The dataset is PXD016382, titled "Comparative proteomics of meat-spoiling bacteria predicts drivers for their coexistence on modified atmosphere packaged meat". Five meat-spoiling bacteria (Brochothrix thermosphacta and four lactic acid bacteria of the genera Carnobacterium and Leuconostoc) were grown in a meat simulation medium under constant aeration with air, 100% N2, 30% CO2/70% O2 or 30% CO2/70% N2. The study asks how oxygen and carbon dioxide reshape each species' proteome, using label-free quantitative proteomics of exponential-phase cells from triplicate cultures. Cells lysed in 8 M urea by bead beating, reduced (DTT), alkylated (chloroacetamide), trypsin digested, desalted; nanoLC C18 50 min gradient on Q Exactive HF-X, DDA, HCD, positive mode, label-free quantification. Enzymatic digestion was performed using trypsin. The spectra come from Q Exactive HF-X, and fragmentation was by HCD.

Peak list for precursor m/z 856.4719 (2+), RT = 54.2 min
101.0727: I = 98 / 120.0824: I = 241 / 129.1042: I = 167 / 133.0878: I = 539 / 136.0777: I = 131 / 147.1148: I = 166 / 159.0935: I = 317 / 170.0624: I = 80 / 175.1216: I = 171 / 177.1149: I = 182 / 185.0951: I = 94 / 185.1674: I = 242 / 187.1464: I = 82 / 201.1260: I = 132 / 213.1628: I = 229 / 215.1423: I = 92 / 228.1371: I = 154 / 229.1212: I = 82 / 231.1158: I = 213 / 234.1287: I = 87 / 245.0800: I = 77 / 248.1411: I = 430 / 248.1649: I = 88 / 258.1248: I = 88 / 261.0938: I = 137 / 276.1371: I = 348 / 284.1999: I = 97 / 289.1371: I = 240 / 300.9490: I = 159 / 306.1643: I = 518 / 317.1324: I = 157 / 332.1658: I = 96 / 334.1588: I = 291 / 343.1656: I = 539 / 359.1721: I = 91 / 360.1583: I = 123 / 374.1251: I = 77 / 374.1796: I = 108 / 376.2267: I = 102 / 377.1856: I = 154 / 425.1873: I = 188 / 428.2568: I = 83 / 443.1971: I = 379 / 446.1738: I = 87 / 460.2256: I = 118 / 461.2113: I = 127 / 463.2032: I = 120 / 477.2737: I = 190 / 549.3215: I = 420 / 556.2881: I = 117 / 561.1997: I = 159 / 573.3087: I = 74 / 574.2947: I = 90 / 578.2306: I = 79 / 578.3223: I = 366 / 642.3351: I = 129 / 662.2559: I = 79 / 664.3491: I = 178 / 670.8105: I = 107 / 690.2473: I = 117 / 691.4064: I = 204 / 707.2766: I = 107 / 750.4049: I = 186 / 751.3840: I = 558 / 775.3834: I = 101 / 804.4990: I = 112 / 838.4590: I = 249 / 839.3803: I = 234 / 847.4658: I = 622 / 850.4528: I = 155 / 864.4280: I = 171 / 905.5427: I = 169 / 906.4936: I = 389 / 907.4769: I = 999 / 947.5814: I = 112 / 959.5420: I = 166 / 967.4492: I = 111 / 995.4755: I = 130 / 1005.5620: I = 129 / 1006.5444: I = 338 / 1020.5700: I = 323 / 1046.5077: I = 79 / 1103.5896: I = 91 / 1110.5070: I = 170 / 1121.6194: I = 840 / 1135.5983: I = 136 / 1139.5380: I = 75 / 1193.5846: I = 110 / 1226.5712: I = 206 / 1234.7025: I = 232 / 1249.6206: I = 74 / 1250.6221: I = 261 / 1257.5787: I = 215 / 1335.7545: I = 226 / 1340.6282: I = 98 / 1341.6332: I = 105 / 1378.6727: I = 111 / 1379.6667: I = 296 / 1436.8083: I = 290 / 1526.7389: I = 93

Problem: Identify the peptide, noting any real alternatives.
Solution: QFTTLTDTLLTTQTK 99%

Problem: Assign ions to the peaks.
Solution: a1 (101.0727); imm F (120.0824); y1-H2O (129.1042); y1 (147.1148); a2 (248.1411); y2 (248.1649); b2-H2O (258.1248); b2 (276.1371); b3-H2O (359.1721); b3-NH3 (360.1583); y3 (376.2267); b3 (377.1856); b4-H2O (460.2256); b4-NH3 (461.2113); y4 (477.2737); b5-H2O (573.3087); b5-NH3 (574.2947); y5 (578.3223); y6 (691.4064); y7 (804.4990); parent-H2O++ (847.4658); y8 (905.5427); y9 (1020.5700); y10 (1121.6194); y11 (1234.7025); y12 (1335.7545); y13 (1436.8083)
Another precursor seems to contribute: EMLISTALEDQYGDK, 2+, precursor 856.92. Ions: b2 (261.0938); b3 (374.1796); y8 (967.4492); y10 (1139.5380); y11 (1226.5712)